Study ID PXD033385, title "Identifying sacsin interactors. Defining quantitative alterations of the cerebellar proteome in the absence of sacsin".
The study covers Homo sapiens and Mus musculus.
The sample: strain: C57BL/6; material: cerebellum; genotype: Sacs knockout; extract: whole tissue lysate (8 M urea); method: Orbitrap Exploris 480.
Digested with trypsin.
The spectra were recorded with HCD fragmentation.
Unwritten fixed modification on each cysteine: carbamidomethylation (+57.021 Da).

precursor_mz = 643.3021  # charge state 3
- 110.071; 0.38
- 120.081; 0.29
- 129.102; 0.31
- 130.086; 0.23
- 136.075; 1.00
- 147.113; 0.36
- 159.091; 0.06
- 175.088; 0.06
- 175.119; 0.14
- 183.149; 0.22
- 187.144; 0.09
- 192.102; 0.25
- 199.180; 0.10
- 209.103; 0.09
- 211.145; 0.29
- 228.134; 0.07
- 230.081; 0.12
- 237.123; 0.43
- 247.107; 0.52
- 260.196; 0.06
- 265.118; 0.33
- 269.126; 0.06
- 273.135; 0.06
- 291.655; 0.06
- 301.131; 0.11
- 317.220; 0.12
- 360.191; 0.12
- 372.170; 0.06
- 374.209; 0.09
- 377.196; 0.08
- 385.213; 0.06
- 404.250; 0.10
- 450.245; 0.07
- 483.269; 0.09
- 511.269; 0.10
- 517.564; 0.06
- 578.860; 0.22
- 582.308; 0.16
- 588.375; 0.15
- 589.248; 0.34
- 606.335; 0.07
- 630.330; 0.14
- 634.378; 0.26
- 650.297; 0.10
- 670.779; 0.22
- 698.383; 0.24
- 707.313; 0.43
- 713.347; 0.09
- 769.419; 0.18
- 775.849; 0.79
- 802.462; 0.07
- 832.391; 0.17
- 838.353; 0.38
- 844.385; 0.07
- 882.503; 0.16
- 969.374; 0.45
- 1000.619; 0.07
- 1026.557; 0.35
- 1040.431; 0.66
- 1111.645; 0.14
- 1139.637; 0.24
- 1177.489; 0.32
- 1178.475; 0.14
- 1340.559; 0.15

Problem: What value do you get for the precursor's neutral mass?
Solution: The expression (m/z − 1.00728) × 3 evaluates to 1926.884 Da.

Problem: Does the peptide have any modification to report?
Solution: The answer is no.

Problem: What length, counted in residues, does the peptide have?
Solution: 17 residues in total.

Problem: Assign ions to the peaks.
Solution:
imm. Y: 136.08
y14++: 775.85
y10: 1040.43
b2-H2O: 247.11
y7: 707.31
a2: 237.12
imm. H: 110.07
y8: 838.35
y11++: 589.25
b2: 265.12
y11: 1177.49
internal LP: 211.15
y12++: 670.78
internal LP-CO: 183.15
y15++: 832.39
y12: 1340.56
y1: 175.12
b3-H2O: 360.19
internal YH: 301.13
internal PLYH: 511.27
y6: 650.30
internal PLY: 374.21
internal PLYHAM: 713.35
internal HA: 209.10
y3: 377.20
y14+++: 517.56
internal YH-CO: 273.14

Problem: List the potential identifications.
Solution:
1. YTLPLYHAMMGGSEMAR: 99%